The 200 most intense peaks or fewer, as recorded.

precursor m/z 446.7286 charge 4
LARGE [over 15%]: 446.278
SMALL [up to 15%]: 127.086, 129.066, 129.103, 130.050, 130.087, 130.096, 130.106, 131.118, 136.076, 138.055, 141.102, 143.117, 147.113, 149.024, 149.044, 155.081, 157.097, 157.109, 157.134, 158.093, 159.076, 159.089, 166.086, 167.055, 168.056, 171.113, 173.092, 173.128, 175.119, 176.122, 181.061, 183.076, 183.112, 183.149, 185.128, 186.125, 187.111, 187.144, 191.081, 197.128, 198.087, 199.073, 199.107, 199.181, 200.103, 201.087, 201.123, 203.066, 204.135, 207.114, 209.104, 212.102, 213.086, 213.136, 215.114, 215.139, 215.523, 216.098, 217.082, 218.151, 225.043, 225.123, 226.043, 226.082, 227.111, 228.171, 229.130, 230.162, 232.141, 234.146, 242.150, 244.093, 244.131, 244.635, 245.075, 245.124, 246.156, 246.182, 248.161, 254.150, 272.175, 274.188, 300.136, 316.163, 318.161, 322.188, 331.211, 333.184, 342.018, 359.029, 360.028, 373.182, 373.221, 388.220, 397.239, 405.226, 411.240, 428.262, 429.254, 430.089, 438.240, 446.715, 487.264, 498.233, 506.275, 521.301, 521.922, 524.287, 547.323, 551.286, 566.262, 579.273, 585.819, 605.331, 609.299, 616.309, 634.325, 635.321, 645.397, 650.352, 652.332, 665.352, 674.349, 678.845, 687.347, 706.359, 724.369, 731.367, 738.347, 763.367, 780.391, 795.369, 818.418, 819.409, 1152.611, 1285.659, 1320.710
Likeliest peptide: ALNEADEDNNRGPLKK (90%)
Formula: C73H122N24O28 | Bonds covered: 6 of 15 | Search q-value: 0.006 | Neutral mass: 1782.885 Da
Fragment assignments: 147.113 -> y1, 521.301 -> y9++, 585.819 -> y10++, 1285.659 -> y11, 678.845 -> y12++, 185.128 -> b2, 819.409 -> b15++, 129.103 -> y1-H2O, 130.087 -> y1-NH3, 1152.611 -> y10-H2O, 634.325 -> y11-H2O++, 157.134 -> a2

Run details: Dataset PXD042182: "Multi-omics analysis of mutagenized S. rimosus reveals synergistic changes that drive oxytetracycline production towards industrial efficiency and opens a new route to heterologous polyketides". The sample was sourced from Streptomyces rimosus subsp. rimosus. Conditions of this sample: material: cells. The digest was prepared with trypsin. MS/MS acquired on Q Exactive HF. Note that fragments of known charge are reported as if singly charged.